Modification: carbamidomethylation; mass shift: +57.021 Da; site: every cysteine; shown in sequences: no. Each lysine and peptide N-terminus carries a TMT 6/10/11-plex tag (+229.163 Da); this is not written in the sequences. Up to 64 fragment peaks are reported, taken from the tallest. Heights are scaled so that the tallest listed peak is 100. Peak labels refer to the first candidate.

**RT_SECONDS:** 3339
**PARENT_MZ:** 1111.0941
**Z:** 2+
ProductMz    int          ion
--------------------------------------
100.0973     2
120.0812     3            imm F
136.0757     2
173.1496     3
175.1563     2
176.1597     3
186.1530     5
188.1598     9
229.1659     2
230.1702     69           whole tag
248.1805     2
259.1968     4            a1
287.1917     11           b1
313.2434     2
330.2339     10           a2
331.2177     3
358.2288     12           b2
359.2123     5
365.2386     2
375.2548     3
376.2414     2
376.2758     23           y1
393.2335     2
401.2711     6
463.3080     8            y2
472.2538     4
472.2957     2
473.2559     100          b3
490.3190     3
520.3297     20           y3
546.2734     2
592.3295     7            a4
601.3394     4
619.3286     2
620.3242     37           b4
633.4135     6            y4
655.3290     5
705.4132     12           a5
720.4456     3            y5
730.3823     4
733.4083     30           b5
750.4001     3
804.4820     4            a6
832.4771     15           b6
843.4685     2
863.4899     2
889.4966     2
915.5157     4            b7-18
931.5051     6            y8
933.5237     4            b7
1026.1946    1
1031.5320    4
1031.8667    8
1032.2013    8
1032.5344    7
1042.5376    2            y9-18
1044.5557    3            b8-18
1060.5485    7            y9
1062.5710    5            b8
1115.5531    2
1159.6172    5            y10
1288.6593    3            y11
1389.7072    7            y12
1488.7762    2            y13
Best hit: GADFLVTEVEN(-nh3)GGSLGSK, 70%

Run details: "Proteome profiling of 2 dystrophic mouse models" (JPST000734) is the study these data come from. The biological source of the sample is Mus musculus. Muscle cryosections lysed in SDS, filter-aided digestion with trypsin, TMT10plex labelling, IPG-IEF pH 3.7-4.9 peptide fractionation; nanoLC C18 with DMSO/formic acid gradient, Q Exactive data-dependent top-5 HCD. Sample details: strain: C57BL/6 background; material: tibialis anterior muscle; health: mixed: healthy and Duchenne muscular dystrophy models; time: 16 weeks of age; multiplexed genotypes: wild type, mdx, mdx52 (3 mice each); fraction: IEF fraction 24. The enzyme used for digestion was trypsin. Precursors were fragmented using HCD; instrument: Q Exactive.